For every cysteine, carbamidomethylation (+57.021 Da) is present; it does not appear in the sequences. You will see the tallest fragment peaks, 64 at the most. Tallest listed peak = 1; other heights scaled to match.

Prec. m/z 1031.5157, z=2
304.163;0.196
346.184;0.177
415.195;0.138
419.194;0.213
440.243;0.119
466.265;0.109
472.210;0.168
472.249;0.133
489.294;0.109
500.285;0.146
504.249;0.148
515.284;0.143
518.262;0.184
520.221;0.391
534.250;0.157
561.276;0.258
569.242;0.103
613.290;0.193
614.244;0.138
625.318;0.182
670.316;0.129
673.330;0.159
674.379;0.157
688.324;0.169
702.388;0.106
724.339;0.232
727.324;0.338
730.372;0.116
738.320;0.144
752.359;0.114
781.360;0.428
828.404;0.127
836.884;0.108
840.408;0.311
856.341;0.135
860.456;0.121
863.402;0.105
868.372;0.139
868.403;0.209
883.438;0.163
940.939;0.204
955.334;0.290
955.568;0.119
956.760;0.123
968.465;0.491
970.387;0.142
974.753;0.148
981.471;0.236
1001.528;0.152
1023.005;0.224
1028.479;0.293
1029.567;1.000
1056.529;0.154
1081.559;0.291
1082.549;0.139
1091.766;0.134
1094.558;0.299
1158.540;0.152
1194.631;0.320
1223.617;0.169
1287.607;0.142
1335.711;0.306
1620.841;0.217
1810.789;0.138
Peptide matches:
1) DPSAAGDILQILSGYGASGNR - 0.99
Bond coverage: 12 of 20; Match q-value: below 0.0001; Measured neutral mass: 2061.017 Da; Stretches of unproven order: D1-A5, G6-D7, A17-S18, G19-R21
Assigned peaks:
304.163;0.196 [?]
346.184;0.177 [y3]
415.195;0.138 [?]
419.194;0.213 [?]
440.243;0.119 [?]
466.265;0.109 [?]
472.210;0.168 [?]
472.249;0.133 [?]
489.294;0.109 [?]
500.285;0.146 [?]
504.249;0.148 [y5]
515.284;0.143 [?]
518.262;0.184 [?]
520.221;0.391 [?]
534.250;0.157 [?]
561.276;0.258 [y6]
569.242;0.103 [?]
613.290;0.193 [?]
614.244;0.138 [b7]
625.318;0.182 [?]
670.316;0.129 [?]
673.330;0.159 [?]
674.379;0.157 [?]
688.324;0.169 [?]
702.388;0.106 [?]
724.339;0.232 [y7]
727.324;0.338 [b8]
730.372;0.116 [?]
738.320;0.144 [?]
752.359;0.114 [?]
781.360;0.428 [y8]
828.404;0.127 [?]
836.884;0.108 [?]
840.408;0.311 [b9]
856.341;0.135 [?]
860.456;0.121 [?]
863.402;0.105 [?]
868.372;0.139 [?]
868.403;0.209 [y9]
883.438;0.163 [?]
940.939;0.204 [?]
955.334;0.290 [?]
955.568;0.119 [?]
956.760;0.123 [?]
968.465;0.491 [b10]
970.387;0.142 [?]
974.753;0.148 [?]
981.471;0.236 [y10]
1001.528;0.152 [?]
1023.005;0.224 [prec-NH3²⁺]
1028.479;0.293 [?]
1029.567;1.000 [?]
1056.529;0.154 [?]
1081.559;0.291 [b11]
1082.549;0.139 [?]
1091.766;0.134 [?]
1094.558;0.299 [y11]
1158.540;0.152 [?]
1194.631;0.320 [b12]
1223.617;0.169 [?]
1287.607;0.142 [?]
1335.711;0.306 [y13]
1620.841;0.217 [y16]
1810.789;0.138 [?]

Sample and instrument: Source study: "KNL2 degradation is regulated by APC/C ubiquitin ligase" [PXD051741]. Source species: Arabidopsis thaliana. Recorded for this sample: extract: IgG bead affinity purification, in-gel tryptic digest. The proteins were cleaved with trypsin. Data acquired on maXis.